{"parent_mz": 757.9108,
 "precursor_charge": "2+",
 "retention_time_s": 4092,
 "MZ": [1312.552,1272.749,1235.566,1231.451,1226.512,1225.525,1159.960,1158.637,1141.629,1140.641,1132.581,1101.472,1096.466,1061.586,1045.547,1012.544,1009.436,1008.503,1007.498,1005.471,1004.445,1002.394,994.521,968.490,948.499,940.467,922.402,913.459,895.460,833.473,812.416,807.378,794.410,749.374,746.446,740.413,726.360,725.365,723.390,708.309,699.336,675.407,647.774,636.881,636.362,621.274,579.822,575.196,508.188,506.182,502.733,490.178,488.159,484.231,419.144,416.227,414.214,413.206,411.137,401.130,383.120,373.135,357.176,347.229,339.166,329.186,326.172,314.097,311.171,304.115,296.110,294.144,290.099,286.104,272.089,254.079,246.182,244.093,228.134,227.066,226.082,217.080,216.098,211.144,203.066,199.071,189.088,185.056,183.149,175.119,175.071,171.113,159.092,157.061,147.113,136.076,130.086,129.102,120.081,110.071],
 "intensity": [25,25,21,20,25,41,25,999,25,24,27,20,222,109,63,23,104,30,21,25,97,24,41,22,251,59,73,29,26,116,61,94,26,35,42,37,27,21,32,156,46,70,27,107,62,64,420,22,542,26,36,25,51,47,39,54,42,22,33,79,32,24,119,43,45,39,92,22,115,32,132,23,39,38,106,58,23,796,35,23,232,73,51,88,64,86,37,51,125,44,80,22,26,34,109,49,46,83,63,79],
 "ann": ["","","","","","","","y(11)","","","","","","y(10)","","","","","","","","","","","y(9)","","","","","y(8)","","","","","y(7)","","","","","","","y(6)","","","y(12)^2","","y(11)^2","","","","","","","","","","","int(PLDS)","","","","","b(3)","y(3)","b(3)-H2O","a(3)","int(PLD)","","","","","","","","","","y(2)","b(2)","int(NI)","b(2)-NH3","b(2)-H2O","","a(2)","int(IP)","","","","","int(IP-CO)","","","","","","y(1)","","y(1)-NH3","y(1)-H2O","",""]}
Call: ENIPLDSASQITVK (99%)
PTMs: none; Chemical formula: C65H111N17O24; Intensity explained: 49%; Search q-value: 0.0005; From protein: Ubiquitin carboxyl-terminal hydrolase 16 (Usp16, Q2KJ09); Residues: 182-195; Measured neutral mass: 1513.807 Da
Likely co-fragmented peptide: DSSESSDVSLPDC[Methylthio]K [z=2] - b(2) 203.066, b(3) 290.099, y(2) 296.110, y(3) 411.137, b(4) 419.144, y(4) 508.188, y(5) 621.274, y(6) 708.309, y(7) 807.378, y(8) 922.402, y(9) 1009.436, y(10) 1096.466

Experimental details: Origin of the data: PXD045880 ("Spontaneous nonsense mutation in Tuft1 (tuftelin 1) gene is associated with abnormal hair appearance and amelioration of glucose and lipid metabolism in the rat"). Biological source: Rattus norvegicus. Digested with trypsin. MS instrument: Orbitrap Exploris 480 | fragmentation: HCD.